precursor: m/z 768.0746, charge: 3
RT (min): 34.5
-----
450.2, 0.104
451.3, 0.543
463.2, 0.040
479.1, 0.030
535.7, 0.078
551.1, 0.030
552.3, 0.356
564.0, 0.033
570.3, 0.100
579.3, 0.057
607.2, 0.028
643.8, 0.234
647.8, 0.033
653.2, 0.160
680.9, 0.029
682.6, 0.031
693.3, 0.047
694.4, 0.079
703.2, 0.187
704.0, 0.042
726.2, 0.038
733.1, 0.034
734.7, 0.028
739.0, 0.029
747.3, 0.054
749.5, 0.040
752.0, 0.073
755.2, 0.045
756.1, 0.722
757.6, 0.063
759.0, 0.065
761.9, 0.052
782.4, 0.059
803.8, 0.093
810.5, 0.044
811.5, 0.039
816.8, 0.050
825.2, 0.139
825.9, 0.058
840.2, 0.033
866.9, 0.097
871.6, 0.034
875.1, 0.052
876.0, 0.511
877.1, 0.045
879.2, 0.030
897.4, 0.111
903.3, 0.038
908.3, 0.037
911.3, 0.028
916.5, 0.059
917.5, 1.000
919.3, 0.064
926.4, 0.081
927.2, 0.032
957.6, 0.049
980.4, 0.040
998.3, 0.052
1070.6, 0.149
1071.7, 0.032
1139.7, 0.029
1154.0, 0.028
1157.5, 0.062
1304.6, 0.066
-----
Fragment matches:
- b_14-H2O++, 917.5
- y_1, 451.3
- b_13++, 876.0
- y_2, 552.3
- b_9-H2O++, 643.8
- b_10++, 703.2
- b_9++ or y_3, 653.2
- b_7, 1070.6
- b_12++, 825.2
- y_5, 897.4
- b_8-H2O++, 570.3
- b_13-H2O++, 866.9
- b_14++, 926.4
- b_7++, 535.7
- b_9, 1304.6
- b_8, 1157.5
- b_8++, 579.3
- b_5, 810.5
- b_2, 463.2
- b_7 isotope, 1071.7
Ranked matches:
1) (itraq8)-SAPSYFISFTDETTK(itraq8): very strong, 99%
Molecular formula: C91[13C]14H160N22[15N]2O33
Calculated monoisotopic mass: 2301.1990 Da
Mass error: +1.3 ppm
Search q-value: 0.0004

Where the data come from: This sample is of Saccharomyces cerevisiae origin. The study presents a quality control platform for isobaric-tag (TMTpro) quantification built on a Triple Knock-Out yeast digest standard, in which knockout channels reveal ratio compression from ion interference. Labelled standard digests are acquired with different acquisition methods to compare interference and instrument performance. Enzymatic digestion was performed using trypsin. The technique used to fragment the peptides was CID. Low-resolution MS/MS; allow 0.5 m/z on fragment masses.